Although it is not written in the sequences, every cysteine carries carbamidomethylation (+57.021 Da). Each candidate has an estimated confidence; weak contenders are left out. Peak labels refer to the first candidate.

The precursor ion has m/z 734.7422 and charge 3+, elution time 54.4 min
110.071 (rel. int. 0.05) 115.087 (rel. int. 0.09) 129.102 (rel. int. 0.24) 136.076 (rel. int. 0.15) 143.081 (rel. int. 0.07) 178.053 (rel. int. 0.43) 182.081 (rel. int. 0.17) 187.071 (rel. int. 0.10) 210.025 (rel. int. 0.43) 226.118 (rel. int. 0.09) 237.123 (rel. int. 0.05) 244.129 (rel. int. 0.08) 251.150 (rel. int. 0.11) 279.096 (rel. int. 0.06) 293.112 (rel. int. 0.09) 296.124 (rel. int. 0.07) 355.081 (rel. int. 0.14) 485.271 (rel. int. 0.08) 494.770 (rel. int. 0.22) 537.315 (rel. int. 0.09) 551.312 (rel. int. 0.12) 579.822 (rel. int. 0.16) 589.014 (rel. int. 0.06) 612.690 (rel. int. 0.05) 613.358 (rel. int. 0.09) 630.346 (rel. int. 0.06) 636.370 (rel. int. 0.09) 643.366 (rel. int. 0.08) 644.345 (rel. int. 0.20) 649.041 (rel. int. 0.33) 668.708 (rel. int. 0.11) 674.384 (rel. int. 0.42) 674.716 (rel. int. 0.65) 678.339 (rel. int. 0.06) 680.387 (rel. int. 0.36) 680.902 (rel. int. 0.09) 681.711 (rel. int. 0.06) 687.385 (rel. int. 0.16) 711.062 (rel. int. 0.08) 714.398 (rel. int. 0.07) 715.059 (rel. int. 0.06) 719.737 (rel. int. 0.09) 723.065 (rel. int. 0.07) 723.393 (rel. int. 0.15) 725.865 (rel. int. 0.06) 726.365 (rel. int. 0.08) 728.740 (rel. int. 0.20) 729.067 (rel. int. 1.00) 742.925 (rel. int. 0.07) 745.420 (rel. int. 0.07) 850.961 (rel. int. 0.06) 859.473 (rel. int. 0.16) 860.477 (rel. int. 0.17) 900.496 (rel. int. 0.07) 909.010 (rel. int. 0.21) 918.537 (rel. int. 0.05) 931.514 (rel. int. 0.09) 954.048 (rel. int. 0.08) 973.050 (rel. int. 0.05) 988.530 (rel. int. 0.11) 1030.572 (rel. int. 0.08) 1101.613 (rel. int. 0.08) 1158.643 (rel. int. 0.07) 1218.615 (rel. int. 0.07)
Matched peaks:
115.087 → a2
136.076 → immonium Y
143.081 → b2
182.081 → y1
279.096 → y2-NH3
296.124 → y2
485.271 → b5
649.041 → y17+++
680.902 → y12++
687.385 → y18+++
711.062 → y19+++
728.740 → precursor-H2O+++
729.067 → precursor-NH3+++
745.420 → y13++
850.961 → y15-NH3++
859.473 → y15++
860.477 → b16-NH3++
900.496 → y16-NH3++
909.010 → y16++
918.537 → b17++
954.048 → b18++
973.050 → y17++
1030.572 → y18++
1101.613 → precursor++
Peptide call: AADKVVEEIRRRGGKAVANY - fairly confident
Modifications: none | Elemental formula: C94H160N32O29 | Theoretical neutral mass: 2201.2029 Da | Matched intensity: 39% | Bonds covered: 10 of 19 | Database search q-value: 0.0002 | Species: Homo sapiens | Precursor neutral mass: 2201.205 Da | Order taken from the database: V6-E7, I9-V17

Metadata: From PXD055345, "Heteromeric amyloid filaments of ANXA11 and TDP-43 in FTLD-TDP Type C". The biological source of the sample is Homo sapiens. Experimental condition: material: prefrontal cortex, sarkosyl-insoluble filament extract; clinical group: FTLD-TDP type C; extract: sarkosyl-insoluble, chymotrypsin digest; fraction: 3. Proteolytic enzyme: chymotrypsin. Recorded with HCD fragmentation (instrument: Q Exactive Plus).